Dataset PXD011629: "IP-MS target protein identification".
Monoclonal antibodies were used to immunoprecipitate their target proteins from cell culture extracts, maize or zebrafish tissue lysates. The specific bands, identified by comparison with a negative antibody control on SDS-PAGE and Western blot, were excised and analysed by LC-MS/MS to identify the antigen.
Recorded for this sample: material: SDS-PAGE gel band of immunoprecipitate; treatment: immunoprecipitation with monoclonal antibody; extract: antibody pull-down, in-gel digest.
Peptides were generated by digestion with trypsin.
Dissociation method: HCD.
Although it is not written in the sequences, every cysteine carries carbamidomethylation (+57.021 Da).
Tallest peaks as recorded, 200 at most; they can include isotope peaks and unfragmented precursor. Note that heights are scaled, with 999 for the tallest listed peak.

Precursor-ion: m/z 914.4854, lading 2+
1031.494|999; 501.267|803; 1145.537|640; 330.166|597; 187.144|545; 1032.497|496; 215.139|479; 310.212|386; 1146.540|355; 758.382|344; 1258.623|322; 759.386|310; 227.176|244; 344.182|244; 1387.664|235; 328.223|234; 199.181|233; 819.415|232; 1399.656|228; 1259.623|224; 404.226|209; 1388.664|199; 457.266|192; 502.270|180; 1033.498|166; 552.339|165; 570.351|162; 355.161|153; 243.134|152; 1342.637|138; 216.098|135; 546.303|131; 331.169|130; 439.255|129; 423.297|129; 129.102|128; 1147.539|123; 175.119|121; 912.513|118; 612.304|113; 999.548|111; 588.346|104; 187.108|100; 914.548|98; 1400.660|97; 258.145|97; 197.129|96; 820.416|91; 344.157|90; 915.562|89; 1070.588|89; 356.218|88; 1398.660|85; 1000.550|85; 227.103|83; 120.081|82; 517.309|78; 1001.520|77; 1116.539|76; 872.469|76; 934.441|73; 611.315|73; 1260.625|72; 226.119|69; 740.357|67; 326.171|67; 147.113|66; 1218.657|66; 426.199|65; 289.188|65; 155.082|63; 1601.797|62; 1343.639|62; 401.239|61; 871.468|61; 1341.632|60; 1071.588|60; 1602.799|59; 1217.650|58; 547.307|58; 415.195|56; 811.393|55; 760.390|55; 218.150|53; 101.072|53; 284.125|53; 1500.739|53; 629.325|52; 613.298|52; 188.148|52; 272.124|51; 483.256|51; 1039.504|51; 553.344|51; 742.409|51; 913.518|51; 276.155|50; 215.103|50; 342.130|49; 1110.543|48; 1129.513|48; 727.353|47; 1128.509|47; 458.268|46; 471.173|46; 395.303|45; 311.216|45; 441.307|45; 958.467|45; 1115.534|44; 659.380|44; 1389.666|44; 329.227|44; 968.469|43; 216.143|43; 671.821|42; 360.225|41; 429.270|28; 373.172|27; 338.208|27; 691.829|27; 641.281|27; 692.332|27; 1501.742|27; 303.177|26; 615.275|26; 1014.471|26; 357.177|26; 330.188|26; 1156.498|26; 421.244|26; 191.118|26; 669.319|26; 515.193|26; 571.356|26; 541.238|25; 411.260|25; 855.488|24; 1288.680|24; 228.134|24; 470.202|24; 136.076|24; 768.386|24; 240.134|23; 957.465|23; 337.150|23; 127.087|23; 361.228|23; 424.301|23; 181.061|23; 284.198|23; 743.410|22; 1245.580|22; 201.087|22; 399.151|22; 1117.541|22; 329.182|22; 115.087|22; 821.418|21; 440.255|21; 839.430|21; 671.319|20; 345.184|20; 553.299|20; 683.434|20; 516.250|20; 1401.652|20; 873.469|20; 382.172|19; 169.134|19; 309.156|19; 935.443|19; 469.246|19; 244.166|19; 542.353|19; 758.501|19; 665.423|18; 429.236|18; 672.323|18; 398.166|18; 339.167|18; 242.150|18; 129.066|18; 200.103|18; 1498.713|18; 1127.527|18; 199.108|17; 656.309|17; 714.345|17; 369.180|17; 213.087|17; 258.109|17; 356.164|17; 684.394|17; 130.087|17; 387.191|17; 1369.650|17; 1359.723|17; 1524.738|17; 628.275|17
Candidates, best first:
  LITIEINPDCAAITQR	99%
Chemical formula: C78H134N22O26S | Backbone bonds with an ion: 14 of 15 | From protein: Catechol O-methyltransferase (COMT, P21964) | Protein positions: 136-151 | Measured neutral mass: 1826.956 Da
Peak identities:
y1	175.119
y2	303.177
y3	404.226
y4	517.309
y5	588.346
y6	659.380
y7	819.415
y8	934.441
y9	1031.494
y9^2	516.250
y10	1145.537
y11	1258.623
y12	1387.664
y13	1500.739
y14	1601.797
b2	227.176
b3	328.223
b4	441.307
b5	570.351
b6	683.434
y9-NH3	1014.471
y10-H2O	1127.527
y10-NH3	1128.509
y12-H2O	1369.650
b3-H2O	310.212
b4-H2O	423.297
b5-H2O	552.339
b6-H2O	665.423
a2	199.181
a5	542.353
int. TIE-H2O	326.171
int. IEI-H2O	338.208
int. EIN-H2O	339.167
int. TIE	344.182
int. IEI	356.218
int. EIN	357.177
int. ITIE	457.266
int. PDCAA	515.193
int. PDCAAI	628.275
imm(Q)	101.072
b3-H2O iso1	311.216
b3 iso1	329.227
int. TIE iso1	345.184
b4-H2O iso1	424.301
int. ITIE iso1	458.268
b5-H2O iso1	553.344
b5 iso1	571.356
y7 iso1	820.416
y7 iso2	821.418
y8 iso1	935.443
y9 iso1	1032.497
y9 iso2	1033.498
y10-NH3 iso1	1129.513
y10 iso1	1146.540
y10 iso2	1147.539
y11 iso1	1259.623
y11 iso2	1260.625
y12 iso1	1388.664
y12 iso2	1389.666
y13 iso1	1501.742
y14 iso1	1602.799